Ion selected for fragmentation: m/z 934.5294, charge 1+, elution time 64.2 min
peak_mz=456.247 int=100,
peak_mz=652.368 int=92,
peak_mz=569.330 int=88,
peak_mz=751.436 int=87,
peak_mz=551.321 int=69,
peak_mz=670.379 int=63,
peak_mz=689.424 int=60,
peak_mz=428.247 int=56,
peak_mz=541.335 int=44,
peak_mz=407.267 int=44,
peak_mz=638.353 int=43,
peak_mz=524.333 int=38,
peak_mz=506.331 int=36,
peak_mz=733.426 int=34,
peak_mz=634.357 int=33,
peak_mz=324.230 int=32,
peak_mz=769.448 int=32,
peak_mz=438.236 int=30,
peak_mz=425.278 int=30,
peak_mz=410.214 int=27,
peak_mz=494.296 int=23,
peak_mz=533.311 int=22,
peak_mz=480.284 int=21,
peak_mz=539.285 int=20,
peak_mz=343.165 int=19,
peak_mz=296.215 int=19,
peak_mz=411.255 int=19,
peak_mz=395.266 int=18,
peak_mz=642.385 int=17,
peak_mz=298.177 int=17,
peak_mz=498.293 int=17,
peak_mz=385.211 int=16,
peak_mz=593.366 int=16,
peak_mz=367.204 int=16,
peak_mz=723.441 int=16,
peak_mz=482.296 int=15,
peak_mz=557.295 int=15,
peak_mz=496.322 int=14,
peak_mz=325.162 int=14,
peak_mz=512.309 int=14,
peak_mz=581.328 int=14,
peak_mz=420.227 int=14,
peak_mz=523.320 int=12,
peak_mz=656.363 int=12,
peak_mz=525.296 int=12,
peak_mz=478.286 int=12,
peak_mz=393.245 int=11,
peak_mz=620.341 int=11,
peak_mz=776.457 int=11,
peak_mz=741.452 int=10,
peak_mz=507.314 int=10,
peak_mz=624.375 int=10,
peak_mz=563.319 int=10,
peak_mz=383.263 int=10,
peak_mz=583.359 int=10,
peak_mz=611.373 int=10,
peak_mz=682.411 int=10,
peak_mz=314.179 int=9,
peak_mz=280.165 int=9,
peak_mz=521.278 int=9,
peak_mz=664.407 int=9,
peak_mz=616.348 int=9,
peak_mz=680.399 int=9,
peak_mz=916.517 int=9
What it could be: {"ASSPLITVF": "99%"}
Modifications: none; Calculated monoisotopic mass: 933.5171 Da; Precursor error: +5.3 ppm; Share of listed intensity explained: 56%; Cleavages seen: 7 of 8
Identified fragments: int(SPL-H2O) 280.165 | int(SPL) 298.177 | int(PLI) 324.230 | b4 343.165 | int(SSPL) 385.211 | int(SPLI) 411.255 | int(PLIT) 425.278 | a5 428.247 | b5-H2O 438.236 | b5 456.247 | a6 541.335 | b6-H2O 551.321 | b6 569.330 | a7 642.385 | b7-H2O 652.368 | b7 670.379 | y6 689.424 | a8 741.452 | b8-H2O 751.436 | b8 769.448 | y7 776.457 | parent-H2O 916.517

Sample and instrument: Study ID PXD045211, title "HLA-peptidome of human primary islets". Sample: Homo sapiens. Islets lysed by bead beating in IGEPAL buffer; HLA-I complexes immunoprecipitated with W6/32 beads, peptides acid-eluted, 5 kDa filtered, C18 cleaned; nanoElute Aurora C18 60 min gradient on timsTOF SCP, DDA-PASEF. Recorded for this sample: material: pancreatic islets; clinical group: non-diabetic donor; treatment: none (untreated); extract: HLA class I-bound peptides (W6/32 immunoprecipitation). These are peptides measured without any protease digest. Instrument for these spectra: timsTOF SCP.